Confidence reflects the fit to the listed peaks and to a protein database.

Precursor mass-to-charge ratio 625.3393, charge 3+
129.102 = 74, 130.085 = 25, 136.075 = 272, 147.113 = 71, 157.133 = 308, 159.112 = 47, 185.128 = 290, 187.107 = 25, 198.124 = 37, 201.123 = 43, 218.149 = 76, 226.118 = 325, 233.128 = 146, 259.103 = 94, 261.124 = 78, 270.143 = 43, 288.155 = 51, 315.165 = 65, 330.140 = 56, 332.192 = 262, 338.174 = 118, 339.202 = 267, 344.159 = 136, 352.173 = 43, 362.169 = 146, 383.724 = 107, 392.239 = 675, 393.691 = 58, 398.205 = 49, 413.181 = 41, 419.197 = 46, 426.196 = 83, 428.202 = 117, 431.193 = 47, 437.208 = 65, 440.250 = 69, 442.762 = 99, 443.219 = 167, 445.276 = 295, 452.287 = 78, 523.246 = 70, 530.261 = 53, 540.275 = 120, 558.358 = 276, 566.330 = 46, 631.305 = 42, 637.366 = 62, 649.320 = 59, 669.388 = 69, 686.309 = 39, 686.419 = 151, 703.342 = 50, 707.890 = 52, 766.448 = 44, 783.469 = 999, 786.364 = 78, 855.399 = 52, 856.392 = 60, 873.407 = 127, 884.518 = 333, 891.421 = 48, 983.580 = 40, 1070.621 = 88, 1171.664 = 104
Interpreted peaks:
147.113  y1 +K
218.149  y2 +A
332.192  y3 +N
445.276  y4 +I
558.358  y5 +I
686.419  y6 +Q
783.469  y7 +P
392.239  y7 2+
884.518  y8 +T
442.762  y8 2+
983.580  y9 +V
1070.621  y10 +S
1171.664  y11 +T
185.128  b2 +LA
443.219  b5 +SGN
540.275  b6 +P
703.342  b7 +Y
891.421  b9 +TS
129.102  y1-H2O
130.085  y1-NH3
201.123  y2-NH3
315.165  y3-NH3
669.388  y6-NH3
766.448  y7-NH3
383.724  y7-NH3 2+
426.196  b5-NH3
523.246  b6-NH3
686.309  b7-NH3
873.407  b9-H2O
157.133  a2
159.112  internal SV-CO
187.107  internal SV
198.124  internal PQ-CO
226.118  internal PQ
233.128  internal PY-CO
259.103  internal SGN
261.124  internal PY
270.143  internal TSV-H2O
288.155  internal TSV
330.140  internal ASGN
339.202  internal PQI
344.159  internal PYT-H2O
362.169  internal PYT
440.250  internal TPQI
452.287  internal PQII
566.330  internal PQIIN
637.366  internal PQIINA
649.320  internal PYTSVT
136.075  immonium Y
Rank 1: LASGNPYTSVTPQIINAK
Certainty: 99%
Could also be: none
Modifications: none
Molecular formula: C83H136N22O27
Precursor mass error: +0.8 ppm
Share of listed intensity explained: 89%
Cleavages seen: 14 of 17
Measured neutral mass: 1872.996 Da
Order taken from the database: L1-A2, S3-N5

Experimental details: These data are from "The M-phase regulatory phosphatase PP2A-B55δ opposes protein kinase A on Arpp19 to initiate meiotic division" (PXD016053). Sample from Xenopus laevis. The protease here was trypsin. MS instrument: Q Exactive Plus.